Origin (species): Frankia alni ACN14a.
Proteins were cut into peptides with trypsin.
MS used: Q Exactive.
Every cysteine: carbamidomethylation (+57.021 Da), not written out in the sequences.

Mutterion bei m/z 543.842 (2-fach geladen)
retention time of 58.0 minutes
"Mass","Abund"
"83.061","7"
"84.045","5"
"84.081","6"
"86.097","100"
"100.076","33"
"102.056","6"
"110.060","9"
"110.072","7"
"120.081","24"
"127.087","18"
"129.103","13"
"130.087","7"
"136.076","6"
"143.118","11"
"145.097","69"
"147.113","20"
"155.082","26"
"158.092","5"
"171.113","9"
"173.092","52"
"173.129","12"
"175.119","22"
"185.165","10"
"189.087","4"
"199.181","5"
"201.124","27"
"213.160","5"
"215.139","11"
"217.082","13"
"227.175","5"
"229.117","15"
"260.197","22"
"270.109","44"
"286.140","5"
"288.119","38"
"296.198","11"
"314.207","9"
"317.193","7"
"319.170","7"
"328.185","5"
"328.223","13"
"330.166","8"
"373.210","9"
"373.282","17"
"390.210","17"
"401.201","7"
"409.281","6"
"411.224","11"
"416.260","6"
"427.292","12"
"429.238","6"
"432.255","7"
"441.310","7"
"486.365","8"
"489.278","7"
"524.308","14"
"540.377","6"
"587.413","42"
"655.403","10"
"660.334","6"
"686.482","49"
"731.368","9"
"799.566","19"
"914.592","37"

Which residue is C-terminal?
Lysine, i.e. K.

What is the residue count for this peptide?
10 residues in total.

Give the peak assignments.
147.113 is y1+ +K, 260.197 is y2+ +L, 373.282 is y3+ +L, 486.365 is y4+ +L, 587.413 is y5+ +T, 686.482 is y6+ +V, 799.566 is y7+ +L, 914.592 is y8+ +D, 173.092 is b2+ +AT, 288.119 is b3+ +D, 401.201 is b4+ +L, 129.103 is y1-H2O+, 130.087 is y1-NH3+, 155.082 is b2-H2O+, 270.109 is b3-H2O+, 145.097 is a2+, 373.210 is a4+, 173.129 is internal VT-CO, 185.165 is internal LV-CO, 189.087 is internal TD-CO, 199.181 is internal LL-CO, 201.124 is internal VT, 213.160 is internal LV, 215.139 is internal TL, 217.082 is internal TD, 227.175 is internal LL, 229.117 is internal DL, 296.198 is internal LVT-H2O, 314.207 is internal LVT, 328.185 is internal DLV, 328.223 is internal TLL, 330.166 is internal TDL, 427.292 is internal LVTL, 429.238 is internal TDLV, 441.310 is internal TLLL, 84.081 is immonium K-NH3, 86.097 is immonium L/I

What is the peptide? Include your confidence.
* ATDLVTLLLK (prob. 99%)